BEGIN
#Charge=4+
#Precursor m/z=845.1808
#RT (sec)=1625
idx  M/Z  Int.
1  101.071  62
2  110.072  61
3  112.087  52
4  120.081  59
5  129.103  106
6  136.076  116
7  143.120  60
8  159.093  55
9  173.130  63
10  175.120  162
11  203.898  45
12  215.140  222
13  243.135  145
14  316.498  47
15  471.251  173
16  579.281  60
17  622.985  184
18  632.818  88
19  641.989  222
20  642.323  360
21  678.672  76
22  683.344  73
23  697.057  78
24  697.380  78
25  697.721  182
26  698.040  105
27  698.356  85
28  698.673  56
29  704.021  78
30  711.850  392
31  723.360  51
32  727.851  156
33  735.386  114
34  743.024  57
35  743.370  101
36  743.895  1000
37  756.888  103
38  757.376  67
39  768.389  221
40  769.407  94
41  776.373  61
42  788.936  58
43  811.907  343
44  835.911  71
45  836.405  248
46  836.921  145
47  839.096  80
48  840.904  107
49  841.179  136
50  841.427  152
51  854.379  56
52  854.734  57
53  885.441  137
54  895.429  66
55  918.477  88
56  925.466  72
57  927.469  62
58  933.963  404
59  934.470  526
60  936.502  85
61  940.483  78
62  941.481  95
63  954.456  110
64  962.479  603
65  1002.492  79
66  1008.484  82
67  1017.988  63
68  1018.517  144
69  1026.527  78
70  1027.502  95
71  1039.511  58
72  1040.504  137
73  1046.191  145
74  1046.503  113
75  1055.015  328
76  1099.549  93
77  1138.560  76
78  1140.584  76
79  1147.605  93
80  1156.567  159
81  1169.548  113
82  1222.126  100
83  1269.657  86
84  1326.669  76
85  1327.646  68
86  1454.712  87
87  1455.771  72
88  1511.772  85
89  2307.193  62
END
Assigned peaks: {"immonium Q": 101.071, "immonium H": 110.072, "immonium R-NH3": 112.087, "immonium F": 120.081, "immonium Y": 136.076, "y1": 175.120, "a2": 215.140, "b2": 243.135, "b4": 471.251, "y17+++": 622.985, "y11++": 632.818, "y18+++": 641.989, "y18+++ M+1": 642.323, "y12++": 683.344, "y13++": 711.850, "y14++": 768.389, "y15++": 811.907, "parent-NH3++++": 840.904, "y16++": 885.441, "b9-H2O": 918.477, "y17-NH3++": 925.466, "y17++": 933.963, "y17++ M+1": 934.470, "y8": 941.481, "y18++": 962.479, "y19-NH3++": 1017.988, "y9-NH3": 1039.511, "y20-NH3++": 1046.503, "y20++": 1055.015, "b10": 1099.549, "b11-H2O": 1138.560, "b11": 1156.567, "b12": 1269.657, "b13": 1326.669, "b14": 1454.712, "b15": 1511.772}
Proposed peptide: ELIDAGHTVYGLGQGPFSLGTHADNVPQRGDR (near certain)
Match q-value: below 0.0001 | Protein: GDP-6-deoxy-D-mannose reductase (DEACI_0201, A0A8S0Y1K7) | Organism: Acididesulfobacillus acetoxydans | Measured neutral mass: 3376.694 Da | Residues whose order the peaks leave open: E1-L2, I3-D4, A5-Y10, H22-D24, N25-D31

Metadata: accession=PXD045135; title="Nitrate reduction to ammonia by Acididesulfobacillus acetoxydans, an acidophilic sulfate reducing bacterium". Organism: Acididesulfobacillus acetoxydans. Conditions of this sample: strain: DSM 29876; material: cells; medium: anoxic basal medium with glycerol and yeast extract; time: mid-exponential phase; treatment: nitrate as electron acceptor (20 mM nitrate). enzyme=trypsin. The peptide ions were fragmented by HCD; the mass spectrometer was Orbitrap Exploris 480.